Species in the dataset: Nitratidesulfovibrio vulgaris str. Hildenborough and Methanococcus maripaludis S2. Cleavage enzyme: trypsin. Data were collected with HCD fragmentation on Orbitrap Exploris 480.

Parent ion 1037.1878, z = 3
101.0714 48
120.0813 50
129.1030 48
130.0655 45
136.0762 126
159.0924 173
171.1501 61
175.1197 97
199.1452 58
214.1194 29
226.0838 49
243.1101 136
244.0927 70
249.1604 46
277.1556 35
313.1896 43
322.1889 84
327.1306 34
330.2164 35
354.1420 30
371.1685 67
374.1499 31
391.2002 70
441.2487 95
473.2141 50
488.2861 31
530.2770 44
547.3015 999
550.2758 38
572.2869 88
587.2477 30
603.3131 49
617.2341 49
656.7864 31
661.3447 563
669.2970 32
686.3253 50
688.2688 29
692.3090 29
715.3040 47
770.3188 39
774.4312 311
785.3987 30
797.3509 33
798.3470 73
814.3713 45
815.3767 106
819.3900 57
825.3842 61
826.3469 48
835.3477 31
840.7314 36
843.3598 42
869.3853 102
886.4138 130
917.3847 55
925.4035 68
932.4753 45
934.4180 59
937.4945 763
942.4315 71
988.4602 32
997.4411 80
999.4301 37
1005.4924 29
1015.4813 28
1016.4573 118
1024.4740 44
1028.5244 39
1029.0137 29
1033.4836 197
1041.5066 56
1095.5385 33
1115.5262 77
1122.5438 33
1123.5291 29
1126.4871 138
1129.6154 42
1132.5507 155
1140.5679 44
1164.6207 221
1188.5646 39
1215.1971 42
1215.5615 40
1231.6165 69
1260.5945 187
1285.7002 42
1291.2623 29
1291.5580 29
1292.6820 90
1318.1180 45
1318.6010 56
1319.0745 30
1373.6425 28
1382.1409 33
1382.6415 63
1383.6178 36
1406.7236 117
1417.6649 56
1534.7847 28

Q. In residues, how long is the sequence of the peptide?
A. The peptide is 26 residues long.

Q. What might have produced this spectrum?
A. VVNQMNEAFVVNETQNQQVYLNPQFR (almost certain, 99%)

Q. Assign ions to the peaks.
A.
| m/z | ion |
|---|---|
| 101.07 | imm Q |
| 120.08 | imm F |
| 136.08 | imm Y |
| 171.15 | a2 |
| 175.12 | y1 |
| 199.15 | b2 |
| 214.12 | internal-VN |
| 226.08 | internal-NE-H2O |
| 243.11 | internal-NQ |
| 244.09 | internal-NE |
| 249.16 | internal-YL-CO |
| 277.16 | internal-YL |
| 313.19 | b3 |
| 322.19 | y2 |
| 371.17 | internal-QNQ |
| 374.15 | internal-NQM |
| 391.20 | internal-QVY |
| 441.25 | b4 |
| 530.28 | y4-NH3 |
| 547.30 | y4 |
| 572.29 | b5 |
| 661.34 | y5 |
| 774.43 | y6 |
| 798.35 | b7-NH3 |
| 815.38 | b7 |
| 869.39 | b8-NH3 |
| 886.41 | b8 |
| 937.49 | y7 |
| 1005.49 | a9 |
| 1015.48 | b9-H2O |
| 1016.46 | b9-NH3 |
| 1033.48 | b9 |
| 1115.53 | b10-NH3 |
| 1132.55 | b10 |
| 1164.62 | y9 |
| 1231.62 | b11 |
| 1292.68 | y10 |
| 1406.72 | y11 |
| 1534.78 | y12 |